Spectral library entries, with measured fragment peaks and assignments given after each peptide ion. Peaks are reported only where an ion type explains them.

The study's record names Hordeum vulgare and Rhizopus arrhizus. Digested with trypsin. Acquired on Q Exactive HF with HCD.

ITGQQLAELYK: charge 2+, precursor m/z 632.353
101.071, 52 (Imm-Q)
129.102, 19 (y1-H2O)
130.086, 16 (y1-NH3)
136.076, 16 (Imm-Y)
147.113, 37 (y1)
159.076, 12 (TG internal)
186.087, 25 (GQ internal)
187.144, 100 (a2)
197.128, 19 (b2-H2O)
215.139, 59 (b2)
257.124, 12 (QQ internal)
287.134, 14 (TGQ internal)
310.175, 35 (y2)
415.194, 12 (TGQQ internal)
423.260, 22 (y3)
552.304, 21 (y4)
623.339, 40 (y5)
736.424, 30 (y6)
847.461, 21 (y7-NH3)
864.484, 24 (y7)
1049.563, 44 (y9)
1150.614, 25 (y10)
Chance of being right: 99%

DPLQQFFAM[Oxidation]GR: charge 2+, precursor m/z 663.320
120.081, 30 (Imm-F)
175.119, 30 (y1)
185.093, 88 (a2)
213.087, 100 (b2)
326.170, 64 (b3)
597.279, 37 (y5)
680.352, 49 (y6-CH4SO)
744.341, 40 (y6)
808.409, 87 (y7-CH4SO)
872.395, 60 (y7)
936.466, 63 (y8-CH4SO)
1000.475, 45 (y8)
Chance of being right: 99%